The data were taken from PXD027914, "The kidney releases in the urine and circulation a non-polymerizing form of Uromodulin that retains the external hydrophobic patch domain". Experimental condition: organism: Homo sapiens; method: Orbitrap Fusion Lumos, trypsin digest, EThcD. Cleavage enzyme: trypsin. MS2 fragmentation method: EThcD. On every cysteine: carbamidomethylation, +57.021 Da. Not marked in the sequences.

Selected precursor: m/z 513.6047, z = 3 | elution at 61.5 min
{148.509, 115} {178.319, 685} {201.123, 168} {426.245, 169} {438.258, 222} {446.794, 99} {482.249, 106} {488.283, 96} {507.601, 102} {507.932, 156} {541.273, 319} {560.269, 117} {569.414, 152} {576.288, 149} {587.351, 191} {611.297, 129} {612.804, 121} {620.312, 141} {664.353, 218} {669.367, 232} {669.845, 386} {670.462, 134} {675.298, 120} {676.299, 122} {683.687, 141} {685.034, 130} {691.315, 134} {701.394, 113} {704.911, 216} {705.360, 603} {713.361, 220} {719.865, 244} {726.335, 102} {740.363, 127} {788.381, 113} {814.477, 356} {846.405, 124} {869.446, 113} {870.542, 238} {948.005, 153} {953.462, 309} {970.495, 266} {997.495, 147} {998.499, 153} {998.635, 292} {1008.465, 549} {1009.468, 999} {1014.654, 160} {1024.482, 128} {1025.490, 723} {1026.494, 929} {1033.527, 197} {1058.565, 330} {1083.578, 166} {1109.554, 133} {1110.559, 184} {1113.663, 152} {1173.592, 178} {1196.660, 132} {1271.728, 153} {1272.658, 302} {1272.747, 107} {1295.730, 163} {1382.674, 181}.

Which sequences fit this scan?
LSVNGVNIM[+15.9949]PDVHK
Confidence: high, 99%

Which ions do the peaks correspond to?
b2+	201.123
z4+	482.249
c5+	488.283
p-H2O+++	507.601
p-NH3+++	507.932
c6+	587.351
y11++	620.312
y12++	669.845
c7+	701.394
c13++	705.360
y13++	713.361
z6+	726.335
c8+	814.477
z8+	953.462
c10+	1058.565
z10+	1109.554
z10+H+	1110.559
c11+	1173.592
c12+	1272.658

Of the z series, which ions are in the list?
z4, z6, z8 and z10.